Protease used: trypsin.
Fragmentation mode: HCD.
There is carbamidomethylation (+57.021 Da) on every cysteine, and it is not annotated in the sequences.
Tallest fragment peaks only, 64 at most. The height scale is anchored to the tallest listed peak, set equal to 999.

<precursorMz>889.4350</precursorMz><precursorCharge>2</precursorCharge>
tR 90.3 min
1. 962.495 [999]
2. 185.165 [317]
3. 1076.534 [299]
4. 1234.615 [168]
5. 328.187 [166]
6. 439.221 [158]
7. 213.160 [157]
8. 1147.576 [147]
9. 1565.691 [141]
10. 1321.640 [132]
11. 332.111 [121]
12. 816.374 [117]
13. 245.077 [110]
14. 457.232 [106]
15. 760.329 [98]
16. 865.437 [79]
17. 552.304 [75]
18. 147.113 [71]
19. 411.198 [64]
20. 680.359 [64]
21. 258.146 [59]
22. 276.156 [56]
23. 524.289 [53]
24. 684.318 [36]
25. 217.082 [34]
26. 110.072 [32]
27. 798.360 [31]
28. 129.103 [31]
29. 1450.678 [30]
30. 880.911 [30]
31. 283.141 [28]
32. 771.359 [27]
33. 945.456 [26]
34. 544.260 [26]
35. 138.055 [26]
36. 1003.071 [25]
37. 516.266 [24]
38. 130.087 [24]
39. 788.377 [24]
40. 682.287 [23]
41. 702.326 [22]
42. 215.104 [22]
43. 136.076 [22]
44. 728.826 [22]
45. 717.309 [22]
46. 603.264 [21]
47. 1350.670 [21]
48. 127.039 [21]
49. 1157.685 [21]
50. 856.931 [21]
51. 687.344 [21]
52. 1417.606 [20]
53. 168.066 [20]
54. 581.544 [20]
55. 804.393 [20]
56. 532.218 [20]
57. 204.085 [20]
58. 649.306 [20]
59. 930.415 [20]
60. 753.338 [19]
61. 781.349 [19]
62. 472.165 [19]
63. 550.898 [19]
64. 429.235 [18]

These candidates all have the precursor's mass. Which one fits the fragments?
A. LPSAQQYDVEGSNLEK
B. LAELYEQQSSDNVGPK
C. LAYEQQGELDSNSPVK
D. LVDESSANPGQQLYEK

Selected: D, LVDESSANPGQQLYEK. Matching b and y ions: 2 for A, 1 for B, 1 for C and 19 for D.

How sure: 99%
Peak assignments: 129.103 -> y(1)-18 | 130.087 -> y(1)-17 | 136.076 -> imm Y | 147.113 -> y(1) | 185.165 -> a(2) | 213.160 -> b(2) | 215.104 -> internal-VD | 217.082 -> internal-ES | 245.077 -> internal-DE | 258.146 -> y(2)-18 | 276.156 -> y(2) | 283.141 -> internal-ANP | 328.187 -> b(3) | 332.111 -> internal-DES | 411.198 -> internal-PGQQ | 429.235 -> a(4) | 439.221 -> y(3) | 457.232 -> b(4) | 516.266 -> a(5) | 544.260 -> b(5) | 552.304 -> y(4) | 680.359 -> y(5) | 684.318 -> b(7)-18 | 687.344 -> internal-PGQQLY | 702.326 -> b(7) | 788.377 -> a(8) | 798.360 -> b(8)-18 | 816.374 -> b(8) | 865.437 -> y(7) | 880.911 -> p-17^2 | 945.456 -> y(8)-17 | 962.495 -> y(8) | 1076.534 -> y(9) | 1147.576 -> y(10) | 1234.615 -> y(11) | 1321.640 -> y(12) | 1450.678 -> y(13) | 1565.691 -> y(14)